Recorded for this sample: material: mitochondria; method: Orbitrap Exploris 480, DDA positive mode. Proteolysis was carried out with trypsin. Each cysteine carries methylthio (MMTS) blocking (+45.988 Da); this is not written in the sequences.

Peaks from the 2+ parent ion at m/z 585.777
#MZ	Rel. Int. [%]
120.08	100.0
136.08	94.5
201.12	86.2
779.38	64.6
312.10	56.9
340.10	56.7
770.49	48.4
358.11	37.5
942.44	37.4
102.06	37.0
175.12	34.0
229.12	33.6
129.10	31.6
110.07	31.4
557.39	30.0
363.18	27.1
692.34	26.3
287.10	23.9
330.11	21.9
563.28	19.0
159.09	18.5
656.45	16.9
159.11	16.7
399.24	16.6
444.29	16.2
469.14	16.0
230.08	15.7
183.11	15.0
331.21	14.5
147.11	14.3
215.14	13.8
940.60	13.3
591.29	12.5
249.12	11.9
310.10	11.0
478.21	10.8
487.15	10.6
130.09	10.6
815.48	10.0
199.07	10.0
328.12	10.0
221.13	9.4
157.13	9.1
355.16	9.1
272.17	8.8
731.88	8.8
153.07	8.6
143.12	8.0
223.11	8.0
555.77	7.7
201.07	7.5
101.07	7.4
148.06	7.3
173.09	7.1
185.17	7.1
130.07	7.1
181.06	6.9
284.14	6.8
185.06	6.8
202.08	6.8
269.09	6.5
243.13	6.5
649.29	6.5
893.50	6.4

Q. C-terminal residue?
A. Arginine [R].

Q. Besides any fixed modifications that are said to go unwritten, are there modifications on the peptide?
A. No modifications to list.

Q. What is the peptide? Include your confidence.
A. DLYSTLDGMR
P(correct): 0.99
Other contenders: n/a

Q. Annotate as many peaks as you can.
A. Y immonium = 136.08, y1 = 175.12, a2 = 201.12, b2 = 229.12, y3 = 363.18, y4 = 478.21, y5 = 591.29, y6 = 692.34, y7 = 779.38, y8 = 942.44

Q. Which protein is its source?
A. Uncharacterized protein YOR385W (YOR385W, Q08909), residues 172 to 181.